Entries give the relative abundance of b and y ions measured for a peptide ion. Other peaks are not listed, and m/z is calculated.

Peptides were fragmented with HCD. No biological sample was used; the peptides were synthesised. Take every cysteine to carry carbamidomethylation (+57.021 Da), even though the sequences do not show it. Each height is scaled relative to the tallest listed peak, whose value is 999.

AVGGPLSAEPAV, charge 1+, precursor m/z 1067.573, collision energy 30
```
189.123 [330] (y2)
285.156 [180] (b4)
286.176 [999] (y3)
415.219 [130] (y4)
495.293 [539] (b6)
582.325 [549] (b7)
653.362 [390] (b8)
782.404 [999] (b9)
783.425 [230] (y8)
950.494 [170] (b11)
```

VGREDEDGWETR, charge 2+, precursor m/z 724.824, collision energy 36
```
175.119 [500] (y1)
276.167 [699] (y2)
313.198 [170] (b3)
557.268 [420] (b5)
648.310 [999] (y5)
763.337 [200] (y6)
801.337 [719] (b7)
858.359 [260] (b8)
892.380 [300] (y7)
1007.406 [170] (y8)
1044.438 [220] (b9)
1136.449 [210] (y9)
1173.481 [340] (b10)
```

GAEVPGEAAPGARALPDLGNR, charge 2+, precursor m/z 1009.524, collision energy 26
```
459.267 [999] (y4)
689.881 [200] (y14++)
880.974 [400] (y18++)
1559.781 [599] (b17)
```

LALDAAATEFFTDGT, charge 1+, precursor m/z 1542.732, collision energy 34
```
177.087 [81] (y2)
185.128 [837] (b2)
298.213 [162] (b3)
393.162 [162] (y4)
413.239 [783] (b4)
484.277 [702] (b5)
540.230 [162] (y5)
555.314 [999] (b6)
626.351 [432] (b7)
687.298 [81] (y6)
727.398 [162] (b8)
856.441 [324] (b9)
1003.509 [81] (b10)
```

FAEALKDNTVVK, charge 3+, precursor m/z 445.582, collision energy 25
```
147.113 [110] (y1)
219.113 [290] (b2)
246.181 [100] (y2)
345.250 [20] (y3)
348.155 [30] (b3)
402.235 [70] (y7++)
419.193 [20] (b4)
458.777 [110] (y8++)
494.295 [270] (y9++)
558.817 [979] (y10++)
560.340 [40] (y5)
594.335 [999] (y11++)
675.367 [120] (y6)
803.462 [100] (y7)
916.546 [30] (y8)
987.583 [20] (y9)
990.489 [20] (b9)
```

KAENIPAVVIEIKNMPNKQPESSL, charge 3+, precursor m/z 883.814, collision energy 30
```
132.102 [106] (y1)
200.139 [136] (b2)
219.134 [106] (y2)
329.182 [136] (b3)
412.237 [121] (b8++)
461.771 [167] (b9++)
518.313 [106] (b10++)
532.261 [999] (y5)
556.309 [651] (b5)
582.835 [76] (b11++)
660.320 [76] (y6)
686.848 [76] (y12++)
724.399 [167] (b7)
743.390 [91] (y13++)
760.446 [151] (b14++)
788.415 [91] (y7)
823.467 [454] (b8)
825.966 [106] (b15++)
922.536 [469] (b9)
995.561 [106] (b18++)
999.511 [575] (y9)
1035.620 [76] (b10)
1047.567 [182] (y19++)
1059.591 [257] (b19++)
1130.551 [91] (y10)
1164.662 [257] (b11)
1244.594 [121] (y11)
1277.746 [121] (b12)
1372.689 [91] (y12)
```

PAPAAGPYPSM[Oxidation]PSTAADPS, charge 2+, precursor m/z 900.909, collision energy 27
```
169.097 [30] (b2)
203.103 [999] (y2)
266.150 [10] (b3)
318.130 [170] (y3)
337.187 [90] (b4)
389.167 [10] (y4)
408.224 [100] (b5)
460.204 [20] (y5)
465.246 [60] (b6)
561.251 [20] (y6)
562.298 [10] (b7)
725.362 [380] (b8)
745.336 [150] (y8)
822.414 [20] (b9)
909.446 [40] (b10)
1056.482 [270] (b11)
1076.456 [110] (y11)
1240.567 [30] (b13)
1341.614 [20] (b14)
1393.594 [20] (y14)
1412.651 [30] (b15)
1483.689 [60] (b16)
1598.716 [190] (b17)
```

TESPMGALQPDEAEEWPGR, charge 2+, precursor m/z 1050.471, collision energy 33
```
175.119 [50] (y1)
231.098 [70] (b2)
318.130 [30] (b3)
329.193 [330] (y3)
515.273 [180] (y4)
546.223 [10] (b5)
603.244 [10] (b6)
644.315 [60] (y5)
674.281 [90] (b7)
773.358 [30] (y6)
787.365 [70] (b8)
844.395 [100] (y7)
891.909 [90] (y16++)
915.424 [60] (b9)
973.437 [120] (y8)
1088.464 [50] (y9)
1185.517 [999] (y10)
1313.576 [180] (y11)
1426.660 [150] (y12)
1497.697 [20] (y13)
1554.718 [70] (y14)
```

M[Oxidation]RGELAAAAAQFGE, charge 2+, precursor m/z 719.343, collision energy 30
```
148.060 [220] (y1)
205.082 [220] (y2)
304.144 [20] (b2)
352.150 [430] (y3)
373.187 [290] (b7++)
408.705 [999] (b8++)
444.224 [959] (b9++)
479.742 [270] (b10++)
490.208 [50] (b4)
543.772 [50] (b11++)
551.246 [50] (y5)
603.292 [80] (b5)
617.306 [200] (b12++)
622.283 [40] (y6)
645.826 [10] (y13++)
674.329 [160] (b6)
693.320 [20] (y7)
745.366 [300] (b7)
816.403 [460] (b8)
887.440 [410] (b9)
958.477 [410] (b10)
1086.536 [519] (b11)
1233.604 [20] (b12)
```

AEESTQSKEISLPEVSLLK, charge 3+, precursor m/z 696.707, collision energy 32
```
147.113 [70] (y1)
201.087 [350] (b2)
260.197 [70] (y2)
330.130 [70] (b3)
373.281 [50] (y3)
393.242 [460] (y7++)
417.162 [20] (b4)
449.784 [20] (y8++)
460.313 [130] (y4)
495.722 [40] (b9++)
559.381 [150] (y5)
595.780 [20] (b11++)
646.268 [30] (b6)
678.411 [10] (y12++)
688.424 [100] (y6)
721.927 [10] (y13++)
733.300 [30] (b7)
785.477 [999] (y7)
836.480 [20] (y15++)
861.395 [40] (b8)
879.996 [50] (y16++)
898.561 [80] (y8)
944.517 [90] (y17++)
985.593 [230] (y9)
990.437 [220] (b9)
1098.677 [60] (y10)
1103.521 [60] (b10)
1190.554 [70] (b11)
1227.719 [60] (y11)
1303.638 [20] (b12)
1355.814 [20] (y12)
1442.846 [20] (y13)
```

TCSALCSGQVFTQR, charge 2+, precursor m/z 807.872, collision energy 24
```
175.119 [90] (y1)
262.086 [350] (b2)
303.178 [100] (y2)
349.118 [130] (b3)
404.225 [290] (y3)
420.155 [240] (b4)
533.239 [240] (b5)
551.294 [380] (y4)
598.298 [20] (y10++)
650.362 [210] (y5)
677.333 [90] (y12++)
693.269 [90] (b6)
757.348 [50] (y13++)
778.421 [80] (y6)
780.302 [30] (b7)
835.442 [350] (y7)
922.474 [619] (y8)
965.382 [70] (b9)
1064.450 [180] (b10)
1082.505 [999] (y9)
1195.589 [380] (y10)
1211.518 [70] (b11)
1266.626 [200] (y11)
1312.566 [20] (b12)
1353.658 [340] (y12)
```

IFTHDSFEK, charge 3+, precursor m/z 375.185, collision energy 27
```
147.113 [250] (y1)
261.160 [20] (b2)
276.155 [80] (y2)
381.674 [999] (y6++)
432.198 [659] (y7++)
505.733 [599] (y8++)
510.256 [170] (y4)
625.283 [370] (y5)
762.342 [350] (y6)
863.389 [90] (y7)
```

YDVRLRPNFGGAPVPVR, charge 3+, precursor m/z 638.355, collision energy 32
```
175.119 [999] (y1)
371.240 [333] (y3)
567.361 [666] (y5)
673.852 [333] (b12++)
690.399 [333] (y13++)
695.420 [166] (y7)
752.441 [333] (y8)
771.912 [666] (b14++)
869.973 [166] (b16++)
```

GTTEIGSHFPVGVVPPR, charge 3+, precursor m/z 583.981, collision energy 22
```
159.076 [80] (b2)
175.119 [10] (y1)
185.116 [70] (y3++)
234.650 [80] (y4++)
284.184 [20] (y5++)
312.695 [50] (y6++)
369.224 [829] (y3)
389.167 [150] (b4)
410.756 [290] (y8++)
465.719 [20] (b9++)
468.293 [440] (y4)
502.251 [160] (b5)
514.246 [270] (b10++)
552.819 [50] (y10++)
559.272 [20] (b6)
563.780 [290] (b11++)
567.361 [110] (y5)
592.291 [150] (b12++)
596.335 [90] (y11++)
624.383 [999] (y6)
624.846 [999] (y12++)
641.825 [390] (b13++)
681.388 [719] (y13++)
691.359 [160] (b14++)
723.451 [210] (y7)
745.909 [420] (y14++)
783.363 [90] (b8)
796.433 [549] (y15++)
820.504 [190] (y8)
930.432 [220] (b9)
1126.553 [140] (b11)
1183.574 [110] (b12)
1282.643 [70] (b13)
```